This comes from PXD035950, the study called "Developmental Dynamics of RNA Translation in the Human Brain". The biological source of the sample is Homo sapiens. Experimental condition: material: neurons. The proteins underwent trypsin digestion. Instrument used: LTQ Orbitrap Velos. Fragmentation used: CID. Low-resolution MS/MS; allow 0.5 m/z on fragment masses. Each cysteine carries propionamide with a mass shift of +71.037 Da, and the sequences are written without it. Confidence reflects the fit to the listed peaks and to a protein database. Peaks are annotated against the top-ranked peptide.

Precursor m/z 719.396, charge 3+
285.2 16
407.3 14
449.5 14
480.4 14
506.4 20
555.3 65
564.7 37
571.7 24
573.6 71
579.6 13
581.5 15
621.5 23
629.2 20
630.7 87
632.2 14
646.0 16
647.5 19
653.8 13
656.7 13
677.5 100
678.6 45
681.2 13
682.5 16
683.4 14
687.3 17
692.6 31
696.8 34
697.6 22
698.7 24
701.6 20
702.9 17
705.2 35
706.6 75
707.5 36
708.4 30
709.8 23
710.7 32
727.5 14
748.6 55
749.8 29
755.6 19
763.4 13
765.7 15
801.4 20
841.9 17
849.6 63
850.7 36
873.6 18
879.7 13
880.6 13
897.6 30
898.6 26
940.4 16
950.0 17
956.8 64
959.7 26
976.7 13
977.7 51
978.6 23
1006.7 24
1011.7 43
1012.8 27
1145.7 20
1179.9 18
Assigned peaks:
y3+ 407.3
y4+ or b10++ 506.4
b11++ 555.3
y11++ 573.6
b12-H2O++ 581.5
y12++ 630.7
y6+ 677.5
y6+ 13C 678.6
y13++ 687.3
b14++ 705.2
b7+ 727.5
y7+ 748.6
y7+ 13C 749.8
y8+ 849.6
y8+ 13C 850.7
b9-H2O+ 879.7
b9-NH3+ 880.6
b9+ 897.6
b19-H2O++ 940.4
y9+ 977.7
y9+ 13C 978.6
b10+ 1011.7
b10+ 13C 1012.8
y11+ 1145.7
b12+ 1179.9
Peptide call: IITNDGIGINPAQTAGNVFLK
Conf.: 99%
Other candidates: none
Modifications: none; Calculated monoisotopic mass: 2155.1637 Da; Share of listed intensity explained: 51%; Protein match: Ubiquitin-fold modifier 1 (UFM1, P61960); Location: 49-69; Taxon: Homo sapiens; Precursor neutral mass: 2155.166 Da; Cleavage: one end was not made by the enzyme; Order not shown by the fragments: I1-I7, G16-V18, F19-K21